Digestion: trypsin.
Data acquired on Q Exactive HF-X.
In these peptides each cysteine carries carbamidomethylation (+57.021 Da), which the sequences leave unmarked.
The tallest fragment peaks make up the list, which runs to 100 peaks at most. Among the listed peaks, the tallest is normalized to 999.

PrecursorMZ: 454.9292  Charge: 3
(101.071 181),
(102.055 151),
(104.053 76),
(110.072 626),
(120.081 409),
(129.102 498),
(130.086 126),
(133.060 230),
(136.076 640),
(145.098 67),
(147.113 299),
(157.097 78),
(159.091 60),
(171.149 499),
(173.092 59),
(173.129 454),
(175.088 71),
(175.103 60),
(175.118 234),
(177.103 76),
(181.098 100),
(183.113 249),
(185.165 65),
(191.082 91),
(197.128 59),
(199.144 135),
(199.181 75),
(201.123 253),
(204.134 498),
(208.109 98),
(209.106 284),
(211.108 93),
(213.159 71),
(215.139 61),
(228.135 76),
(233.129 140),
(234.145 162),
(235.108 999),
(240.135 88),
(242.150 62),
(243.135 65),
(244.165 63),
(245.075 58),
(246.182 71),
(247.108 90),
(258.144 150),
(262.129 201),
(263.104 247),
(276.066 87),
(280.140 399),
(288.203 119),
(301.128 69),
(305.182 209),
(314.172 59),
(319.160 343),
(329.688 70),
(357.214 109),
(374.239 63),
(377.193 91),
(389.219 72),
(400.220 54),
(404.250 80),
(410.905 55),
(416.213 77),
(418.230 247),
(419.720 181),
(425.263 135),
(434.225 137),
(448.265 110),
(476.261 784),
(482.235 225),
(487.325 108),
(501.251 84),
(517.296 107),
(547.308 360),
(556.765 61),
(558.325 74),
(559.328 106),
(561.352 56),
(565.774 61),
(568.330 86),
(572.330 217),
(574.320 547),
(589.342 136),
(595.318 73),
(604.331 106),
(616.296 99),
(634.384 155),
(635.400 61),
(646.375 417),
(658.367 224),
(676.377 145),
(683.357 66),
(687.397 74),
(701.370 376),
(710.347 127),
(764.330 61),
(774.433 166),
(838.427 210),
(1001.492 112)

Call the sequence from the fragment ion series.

Since the precursor at m/z 454.9292 has charge 3+, its neutral mass is 1361.766 Da.

The y ladder begins at 19.018 (water plus a proton) and is read from the C-terminus:
y1 147.113: +128.095 = K
y2 204.134: +57.021 = G
y3 319.160: +115.026 = D
y4 418.230: +99.070 = V
y5 517.296: +99.066 = V
y6 574.320: +57.024 = G
y7 687.397: +113.077 = L/I
y8 774.433: +87.036 = S
Intact peptide (MH+) less the final y ion: 588.34 = a gap, left open

The b series is read from the N-terminus and starts from a proton (1.007):
b2 209.106: +208.099 = perhaps A + H (order unknown)
b3 280.140: +71.034 = A
b4 377.193: +97.053 = P
b5 476.261: +99.068 = V
b6 589.342: +113.081 = L/I
b7 676.377: +87.035 = S

Reading, N- to C-terminus: <208.099>APVLSLGVVDGK (unresolved stretches are given as masses). Read L as L or I.

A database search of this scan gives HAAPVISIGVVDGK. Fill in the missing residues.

HA weighs 208.096, for the gap of 208.099.
Total: 1361.767 Da calculated, 1361.766 Da from the precursor.

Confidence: confident, 99%
Explained peaks: y1 at 147.113; y2 at 204.134; y3 at 319.160; y4 at 418.230; y5 at 517.296; y6 at 574.320; y7 at 687.397; y8 at 774.433; b2 at 209.106; b3 at 280.140; b4 at 377.193; b5 at 476.261; b6 at 589.342; b7 at 676.377; y1-H2O at 129.102; y1-NH3 at 130.086; y4-H2O at 400.220; b3-H2O at 262.129; b7-H2O at 658.367; b7-H2O²⁺ at 329.688; a5 at 448.265; a6 at 561.352; AAP internal at 240.135; SIG internal at 258.144; VVD internal at 314.172; SIGV internal at 357.214; Imm-H at 110.072